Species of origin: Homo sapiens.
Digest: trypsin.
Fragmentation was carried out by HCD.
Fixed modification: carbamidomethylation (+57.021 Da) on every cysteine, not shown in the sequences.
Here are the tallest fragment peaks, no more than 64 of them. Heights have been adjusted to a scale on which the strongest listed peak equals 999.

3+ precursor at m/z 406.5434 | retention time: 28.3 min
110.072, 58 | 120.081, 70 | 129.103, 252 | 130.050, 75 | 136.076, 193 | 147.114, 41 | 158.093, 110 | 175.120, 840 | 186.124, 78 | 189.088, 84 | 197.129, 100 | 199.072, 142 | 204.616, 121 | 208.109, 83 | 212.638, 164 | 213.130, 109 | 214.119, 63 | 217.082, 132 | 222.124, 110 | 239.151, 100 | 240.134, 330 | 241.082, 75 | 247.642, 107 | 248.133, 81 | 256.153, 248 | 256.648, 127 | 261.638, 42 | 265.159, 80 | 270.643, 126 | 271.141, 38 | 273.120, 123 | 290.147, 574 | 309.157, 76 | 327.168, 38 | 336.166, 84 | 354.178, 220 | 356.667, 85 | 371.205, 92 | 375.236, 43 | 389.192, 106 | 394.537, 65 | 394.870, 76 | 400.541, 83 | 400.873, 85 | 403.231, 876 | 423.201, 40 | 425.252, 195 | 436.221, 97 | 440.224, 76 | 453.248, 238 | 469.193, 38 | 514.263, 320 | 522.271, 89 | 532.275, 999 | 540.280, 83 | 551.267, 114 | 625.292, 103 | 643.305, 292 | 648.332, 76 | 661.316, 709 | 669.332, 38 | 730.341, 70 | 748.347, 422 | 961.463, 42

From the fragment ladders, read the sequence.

For the precursor at m/z 406.5434 in charge state 3+, the neutral mass is 1216.608 Da.

y series, C-terminal end first, starting from the mass of water plus a proton (19.018):
y1 175.120: +156.102 = R
y2 290.147: +115.027 = D
y3 403.231: +113.084 = L/I
y4 532.275: +129.044 = E
y5 661.316: +129.041 = E
y6 748.347: +87.031 = S
y8 961.463: +213.116 = a gap that fits G + R, or N + V (order open)
Gap from the last y ion to MH+: 256.15 = a gap that fits K + Q (order open)

The steps fix [256.15 Da][213.116 Da]SEELDR, where a mass stands for residues that they leave open. L is written for L/I.

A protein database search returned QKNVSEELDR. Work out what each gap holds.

256.15 Da is QK, whose residues add up to 256.154.
213.116 Da is NV, whose residues add up to 213.111.
The peptide's calculated mass is 1216.605 Da.

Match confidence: confident
Fragment assignments: 175.12 is y1, 290.15 is y2, 403.23 is y3, 532.28 is y4, 661.32 is y5, 748.35 is y6, 961.46 is y8, 371.21 is b3, 158.09 is y1-NH3, 273.12 is y2-NH3, 514.26 is y4-H2O, 643.31 is y5-H2O, 730.34 is y6-H2O, 239.15 is b2-H2O, 240.13 is b2-NH3, 354.18 is b3-NH3, 453.25 is b4-NH3, 540.28 is b5-NH3, 270.64 is b5-NH3++, 400.54 is precursor-H2O+++, 186.12 is int NV-CO, 189.09 is int SE-CO, 199.07 is int SE-H2O, 214.12 is int NV, 217.08 is int SE, 400.87 is precursor-H2O+++ isotope